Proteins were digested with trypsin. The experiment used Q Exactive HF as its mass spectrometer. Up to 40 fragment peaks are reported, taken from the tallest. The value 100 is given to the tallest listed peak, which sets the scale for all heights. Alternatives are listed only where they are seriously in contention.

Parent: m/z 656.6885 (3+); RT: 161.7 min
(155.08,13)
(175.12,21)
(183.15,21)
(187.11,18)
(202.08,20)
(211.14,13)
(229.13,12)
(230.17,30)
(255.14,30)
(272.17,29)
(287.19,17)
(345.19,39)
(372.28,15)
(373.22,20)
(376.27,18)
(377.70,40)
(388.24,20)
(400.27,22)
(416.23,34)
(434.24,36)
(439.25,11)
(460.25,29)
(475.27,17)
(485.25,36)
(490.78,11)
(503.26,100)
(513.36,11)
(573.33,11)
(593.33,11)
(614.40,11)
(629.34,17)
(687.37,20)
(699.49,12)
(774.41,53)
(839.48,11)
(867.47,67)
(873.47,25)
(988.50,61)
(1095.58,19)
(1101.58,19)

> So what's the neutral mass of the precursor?
The calculation (m/z − 1.00728) × 3 returns 1967.044 Da.

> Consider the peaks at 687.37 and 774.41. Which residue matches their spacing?
That is a gap of 87.04, so it matches serine (S) (residue mass 87.03).

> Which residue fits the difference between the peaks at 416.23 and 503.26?
It works out to 87.03, which fits serine (S) (residue mass 87.03).

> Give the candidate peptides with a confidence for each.
[TMT6plex]-DASPGPLIDVSNISTPR - near certain

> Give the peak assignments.
* 503.26 = b3
* 867.47 = b7
* 988.50 = y9
* 774.41 = y7
* 345.19 = b1
* 485.25 = b3-H2O
* 416.23 = b2
* 255.14 = y2-NH3
* 230.17 = tag ion
* 272.17 = y2
* 460.25 = y4
* 873.47 = y8
* 183.15 = int. PL-CO
* 175.12 = y1
* 202.08 = int. SN
* 373.22 = y3
* 687.37 = y6
* 388.24 = a2
* 1101.58 = y10
* 1095.58 = b9
* 187.11 = int. VS
* 475.27 = a3
* 155.08 = int. PG
* 211.14 = int. PL
* 439.25 = int. PLID
* 839.48 = a7
* 573.33 = y5
* 593.33 = int. PGPLID

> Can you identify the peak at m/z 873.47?
m/z 873.47 is due to y8, that is, the last 8 residues (VSNISTPR), charge 1+.

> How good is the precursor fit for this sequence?
The theoretical value, m/z 656.6915, yields a relative error of -4.6 ppm.

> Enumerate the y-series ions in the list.
y1, y2, y3, y4, y5, y6, y7, y8, y9 and y10.